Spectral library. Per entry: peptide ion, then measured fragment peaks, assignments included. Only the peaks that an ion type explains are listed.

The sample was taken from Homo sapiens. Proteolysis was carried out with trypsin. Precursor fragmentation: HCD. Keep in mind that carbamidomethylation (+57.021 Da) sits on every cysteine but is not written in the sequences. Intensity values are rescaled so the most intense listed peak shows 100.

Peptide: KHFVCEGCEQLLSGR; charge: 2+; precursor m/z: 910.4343
(1554.72; 100) "y13"
(1407.64; 62) "y12"
(1308.56; 59) "y11"
(1019.50; 41) "y9"
(846.39; 40) "y14++"
(285.14; 31) "int(HF)"
(257.14; 30) "int(HF-CO)"
(266.16; 14) "b2"
(413.23; 11) "b3"
(395.22; 11) "b3-H2O"
(512.30; 10) "b4"
(319.17; 9) "y3"
(248.15; 8) "b2-H2O"
(175.12; 7) "y1"
Confidence: 99%